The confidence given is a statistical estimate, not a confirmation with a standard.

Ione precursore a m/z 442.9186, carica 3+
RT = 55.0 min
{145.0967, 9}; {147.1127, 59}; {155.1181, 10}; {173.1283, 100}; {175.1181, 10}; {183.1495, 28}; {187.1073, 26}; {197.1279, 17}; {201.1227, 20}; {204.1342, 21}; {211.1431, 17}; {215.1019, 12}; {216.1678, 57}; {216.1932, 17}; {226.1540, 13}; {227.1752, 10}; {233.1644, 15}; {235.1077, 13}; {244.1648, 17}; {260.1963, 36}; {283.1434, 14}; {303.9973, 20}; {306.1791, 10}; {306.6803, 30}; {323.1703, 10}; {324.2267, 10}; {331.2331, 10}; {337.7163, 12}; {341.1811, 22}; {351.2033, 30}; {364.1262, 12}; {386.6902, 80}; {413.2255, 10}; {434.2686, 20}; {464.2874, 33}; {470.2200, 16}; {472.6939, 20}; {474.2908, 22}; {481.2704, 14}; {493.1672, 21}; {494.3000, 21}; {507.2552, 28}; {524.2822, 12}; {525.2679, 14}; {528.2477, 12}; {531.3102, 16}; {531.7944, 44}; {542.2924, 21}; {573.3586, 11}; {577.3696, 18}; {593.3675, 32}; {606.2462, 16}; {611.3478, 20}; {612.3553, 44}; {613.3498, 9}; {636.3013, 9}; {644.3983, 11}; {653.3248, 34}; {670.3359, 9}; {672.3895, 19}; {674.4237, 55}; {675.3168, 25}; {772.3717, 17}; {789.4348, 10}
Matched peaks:
m/z 147.1127: y1 +K
m/z 204.1342: y2 +G
m/z 351.2033: y3 +F
m/z 464.2874: y4 +L
m/z 577.3696: y5 +L
m/z 674.4237: y6 +P
m/z 337.7163: y6++
m/z 226.1540: b2 +KP
m/z 341.1811: b3 +D
m/z 525.2679: b5 +PS
m/z 653.3248: b6 +Q
m/z 187.1073: y2-NH3
m/z 542.2924: y10-H2O++
m/z 323.1703: b3-H2O
m/z 507.2552: b5-H2O
m/z 636.3013: b6-NH3
m/z 324.2267: internal-PLL
Proposed peptide: KPDPSQPLLFGK
Assignment confidence: near certain
Modifications: none
Calculated monoisotopic mass: 1325.7343 Da
Precursor mass error: -0.3 ppm
Bonds covered: 9 of 11
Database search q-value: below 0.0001
Taxon: Bos taurus
Measured neutral mass: 1325.734 Da
Order taken from the database: K1-P2, P4-S5

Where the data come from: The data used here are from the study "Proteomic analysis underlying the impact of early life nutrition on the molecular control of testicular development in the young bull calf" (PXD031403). The sample was obtained from Bos taurus. Recorded for this sample: material: testes parenchyma. Proteins were digested with trypsin. For these measurements the instrument was Q Exactive and fragmentation was done by HCD.